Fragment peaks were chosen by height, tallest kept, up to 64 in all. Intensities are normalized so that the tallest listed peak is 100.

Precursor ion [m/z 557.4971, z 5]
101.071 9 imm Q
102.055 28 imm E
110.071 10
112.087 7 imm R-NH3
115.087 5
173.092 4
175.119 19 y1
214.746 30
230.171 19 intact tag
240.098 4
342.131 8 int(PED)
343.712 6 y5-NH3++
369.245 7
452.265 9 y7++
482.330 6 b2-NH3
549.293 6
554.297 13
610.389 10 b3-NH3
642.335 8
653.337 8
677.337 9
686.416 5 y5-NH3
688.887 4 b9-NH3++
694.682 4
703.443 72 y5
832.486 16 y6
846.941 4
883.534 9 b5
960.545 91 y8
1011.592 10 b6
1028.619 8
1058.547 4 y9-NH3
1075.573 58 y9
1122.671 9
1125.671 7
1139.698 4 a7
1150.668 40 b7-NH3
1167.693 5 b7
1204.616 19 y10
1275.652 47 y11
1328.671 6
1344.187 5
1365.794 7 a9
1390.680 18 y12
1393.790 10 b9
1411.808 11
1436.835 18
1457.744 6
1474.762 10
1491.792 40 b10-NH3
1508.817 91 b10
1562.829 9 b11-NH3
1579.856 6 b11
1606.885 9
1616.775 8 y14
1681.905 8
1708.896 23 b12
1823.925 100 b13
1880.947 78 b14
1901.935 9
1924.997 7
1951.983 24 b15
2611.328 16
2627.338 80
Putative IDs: {"[TMT6plex]-RLQQQQRPEDAEDGAEGGGK[TMT6plex]R": "99%"}
Modified residues: a TMT 6/10/11-plex tag on the N-terminus and a TMT 6/10/11-plex tag on K20; Calculated monoisotopic mass: 2782.4476 Da; Precursor error: +0.5 ppm; Explained intensity: 74%; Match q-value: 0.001; Source protein: RNA cytosine C(5)-methyltransferase NSUN2 (NSUN2, Q08J23); Measured neutral mass: 2782.449 Da

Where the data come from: Sample origin: Homo sapiens. The peptides come from proteins digested with trypsin. Spectra from Q Exactive HF-X. The peak lists were processed by MaxQuant, which moves fragments of known charge to their 1+ m/z.